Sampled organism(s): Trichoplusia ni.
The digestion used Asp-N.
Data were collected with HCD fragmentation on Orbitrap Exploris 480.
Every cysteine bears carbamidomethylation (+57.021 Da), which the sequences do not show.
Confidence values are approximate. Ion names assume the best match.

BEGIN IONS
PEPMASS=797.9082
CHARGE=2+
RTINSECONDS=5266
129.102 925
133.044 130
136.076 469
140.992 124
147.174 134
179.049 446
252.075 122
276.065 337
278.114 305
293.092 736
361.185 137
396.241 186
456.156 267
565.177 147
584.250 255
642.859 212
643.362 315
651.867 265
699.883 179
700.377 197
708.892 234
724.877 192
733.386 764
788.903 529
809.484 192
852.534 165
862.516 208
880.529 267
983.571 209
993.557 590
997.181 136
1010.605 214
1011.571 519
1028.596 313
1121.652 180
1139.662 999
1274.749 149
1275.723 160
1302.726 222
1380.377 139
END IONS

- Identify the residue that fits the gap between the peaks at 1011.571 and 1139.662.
  Taking the difference yields 128.091, in agreement with lysine (K), residue mass 128.095.

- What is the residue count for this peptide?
  A total of 13 residues.

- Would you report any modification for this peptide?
  No, there is none to report.

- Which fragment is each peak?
  179.049 [y1+], 293.092 [y2+], 456.156 [y3+], 584.250 [y4+], 733.386 [y12++], 809.484 [b7+], 880.529 [b8+], 1011.571 [b9+], 1139.662 [b10+], 1302.726 [b11+], 651.867 [b11++], 708.892 [b12++], 276.065 [y2-NH3+], 724.877 [y12-NH3++], 396.241 [b7-H2O++], 862.516 [b8-H2O+], 993.557 [b9-H2O+], 1121.652 [b10-H2O+], 642.859 [b11-H2O++], 699.883 [b12-H2O++], 700.377 [b12-NH3++], 852.534 [a8+], 983.571 [a9+], 788.903 [precursor-H2O++], 278.114 [internal YN], 133.044 [imm. C(cam)], 136.076 [imm. Y], 643.362 [b11-H2O++ 13C]

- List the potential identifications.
  - EPSLRILAMKYNC (99%)

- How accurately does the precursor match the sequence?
  The error is +0.7 ppm relative to the theoretical m/z of 797.9076.

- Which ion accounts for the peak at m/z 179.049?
  The ion at m/z 179.049 is y1+, corresponding to the last residue (C), charge 1+.